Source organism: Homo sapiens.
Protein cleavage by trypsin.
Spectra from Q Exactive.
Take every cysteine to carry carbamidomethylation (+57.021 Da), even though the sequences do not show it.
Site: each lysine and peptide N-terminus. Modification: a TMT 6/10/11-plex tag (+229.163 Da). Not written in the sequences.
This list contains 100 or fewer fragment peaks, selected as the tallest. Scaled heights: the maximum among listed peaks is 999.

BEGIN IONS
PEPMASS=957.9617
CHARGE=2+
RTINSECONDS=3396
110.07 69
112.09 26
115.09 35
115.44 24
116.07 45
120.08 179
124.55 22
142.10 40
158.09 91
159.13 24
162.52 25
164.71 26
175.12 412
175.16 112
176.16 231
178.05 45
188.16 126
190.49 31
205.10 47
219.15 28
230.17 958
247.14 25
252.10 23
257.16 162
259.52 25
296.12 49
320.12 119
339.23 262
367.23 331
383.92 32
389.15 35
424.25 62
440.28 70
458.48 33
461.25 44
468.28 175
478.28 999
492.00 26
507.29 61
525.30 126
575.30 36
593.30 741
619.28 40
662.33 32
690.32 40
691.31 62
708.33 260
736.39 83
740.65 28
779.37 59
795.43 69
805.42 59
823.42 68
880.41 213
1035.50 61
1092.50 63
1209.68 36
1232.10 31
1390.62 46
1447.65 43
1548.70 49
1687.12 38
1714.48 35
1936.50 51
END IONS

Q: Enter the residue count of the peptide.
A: It has 16 residues.

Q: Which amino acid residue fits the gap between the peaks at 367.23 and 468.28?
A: They sit 101.05 apart, and that matches threonine (T) (residue mass 101.05).

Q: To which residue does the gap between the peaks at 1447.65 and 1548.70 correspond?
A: Delta = 101.05; match: threonine (T) (residue mass 101.05).

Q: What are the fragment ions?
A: 175.12 -> y_1 +R; 478.28 -> y_4 +GFV; 593.30 -> y_5 +D; 708.33 -> y_6 +N(deam); 779.37 -> y_7 +A; 880.41 -> y_8 +T; 1092.50 -> y_10 +PD; 1390.62 -> y_13 +PNS; 1447.65 -> y_14 +G; 1548.70 -> y_15 +T; 367.23 -> b_1 +H; 468.28 -> b_2 +T; 525.30 -> b_3 +G; 736.39 -> b_5 +PN; 823.42 -> b_6 +S; 1035.50 -> b_8 +PD; 158.09 -> y_1-NH3; 257.16 -> y_2-NH3; 461.25 -> y_4-NH3; 575.30 -> y_5-H2O; 690.32 -> y_6-H2O; 691.31 -> y_6-NH3; 507.29 -> b_3-H2O; 805.42 -> b_6-H2O; 339.23 -> a_1; 440.28 -> a_2; 795.43 -> a_6; 205.10 -> internal GF; 219.15 -> internal FV-CO; 247.14 -> internal FV; 320.12 -> internal DGF; 110.07 -> immonium H; 112.09 -> immonium R-NH3; 120.08 -> immonium F; 230.17 -> whole tag

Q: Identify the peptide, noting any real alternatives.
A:
1. HTGPNSPDTAN(deam)DGFVR (99%)

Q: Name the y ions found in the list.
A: y1, y4, y5, y6, y7, y8, y10, y13, y14 and y15.